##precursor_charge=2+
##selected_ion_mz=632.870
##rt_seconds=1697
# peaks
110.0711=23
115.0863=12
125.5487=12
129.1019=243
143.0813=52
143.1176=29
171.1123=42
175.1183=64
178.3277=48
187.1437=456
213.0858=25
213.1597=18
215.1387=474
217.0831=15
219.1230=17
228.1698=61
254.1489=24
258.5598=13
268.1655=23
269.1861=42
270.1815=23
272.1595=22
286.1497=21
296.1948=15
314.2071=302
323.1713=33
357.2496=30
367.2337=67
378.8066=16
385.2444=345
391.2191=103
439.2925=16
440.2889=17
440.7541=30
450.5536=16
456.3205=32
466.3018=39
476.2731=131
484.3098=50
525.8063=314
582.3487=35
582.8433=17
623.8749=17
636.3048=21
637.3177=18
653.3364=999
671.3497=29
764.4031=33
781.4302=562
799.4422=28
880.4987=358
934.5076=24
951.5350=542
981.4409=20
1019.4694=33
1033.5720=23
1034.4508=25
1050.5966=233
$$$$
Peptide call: TLVAVKPD[-18.0106]GVQR (prob. 85%); or other (prob. 15%)
Mods: dehydration on D8; Calculated monoisotopic mass: 1263.7299 Da; Explained intensity: 87%; From protein: Nucleoside diphosphate kinase, mitochondrial (NME4, O00746); Protein positions: 40-51; Precursor neutral mass: 1263.725 Da; Residues the ladder does not order: P7-Q11
Assignments: 175.1183: y1; 653.3364: y6; 781.4302: y7; 391.2191: y7^2; 880.4987: y8; 440.7541: y8^2; 951.5350: y9; 476.2731: y9^2; 1050.5966: y10; 525.8063: y10^2; 582.3487: y11^2; 215.1387: b2; 314.2071: b3; 385.2444: b4; 484.3098: b5; 286.1497: y2-NH3; 636.3048: y6-NH3; 764.4031: y7-NH3; 934.5076: y9-NH3; 1033.5720: y10-NH3; 296.1948: b3-H2O; 367.2337: b4-H2O; 466.3018: b5-H2O; 187.1437: a2; 357.2496: a4; 456.3205: a5; 143.1176: internal-VA-CO; 171.1123: internal-VA; 213.1597: internal-LV; 228.1698: internal-VK; 270.1815: internal-VAV; 323.1713: internal-KPD[-18.0106]

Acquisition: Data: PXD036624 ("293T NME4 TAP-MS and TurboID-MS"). Species sampled: Homo sapiens. Conditions of this sample: strain: HEK293T; material: cells; treatment: bait: NME4. Enzyme used for proteolysis: trypsin. MS2 spectra: HCD, acquired on Q Exactive HF.